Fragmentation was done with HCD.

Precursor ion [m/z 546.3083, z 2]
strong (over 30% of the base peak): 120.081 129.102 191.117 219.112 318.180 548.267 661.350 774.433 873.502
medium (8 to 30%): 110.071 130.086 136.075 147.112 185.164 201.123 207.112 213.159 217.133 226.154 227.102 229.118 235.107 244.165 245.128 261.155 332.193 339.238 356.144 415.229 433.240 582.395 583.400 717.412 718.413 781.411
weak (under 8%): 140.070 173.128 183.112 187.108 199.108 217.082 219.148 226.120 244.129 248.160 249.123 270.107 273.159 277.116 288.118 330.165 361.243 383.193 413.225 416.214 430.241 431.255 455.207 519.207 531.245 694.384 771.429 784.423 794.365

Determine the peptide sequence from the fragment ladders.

The 2+ precursor ion, m/z 546.3083, has neutral mass 1090.602 Da.

y ions in order from the C-terminus, measured from water plus a proton (19.018):
y1 147.112: +128.094 = K
y2 261.155: +114.043 = N
y3 332.193: +71.038 = A
y4 433.240: +101.047 = T
y5 548.267: +115.027 = D
y6 661.350: +113.083 = L/I
y7 774.433: +113.083 = L/I
y8 873.502: +99.069 = V
The last y ion falls 218.11 short of MH+, which corresponds to maybe A + F; order not shown

b ladder, read from the N-terminal end, beginning with a proton (1.007):
b2 219.112: +218.105 = maybe A + F; order not shown
b3 318.180: +99.068 = V

Reading, N- to C-terminus: {218.105}VLLDTANK (unresolved stretches are given as masses). Read L as L or I.

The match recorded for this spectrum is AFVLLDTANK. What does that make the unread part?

Gap 218.105 -> AF (218.106)
Calculated mass 1090.602 Da; observed 1090.602 Da.

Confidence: firm, 99%
Peak identities: b2 (219.112), imm F (120.081), a2 (191.117), y7 (774.433), y6 (661.350), y8 (873.502), b3 (318.180), y5 (548.267), y1-H2O (129.102), y4 (433.240), int LD-CO (201.123), y2 (261.155), int VL-CO (185.164), y4-H2O (415.229), y1 (147.112), y3 (332.193), int VL (213.159), int LD (229.118), y1-NH3 (130.086), y2-NH3 (244.129), y4-NH3 (416.214), int DTA-H2O (270.107), int LDT (330.165), y5-NH3 (531.245), int DTA (288.118), int DT (217.082)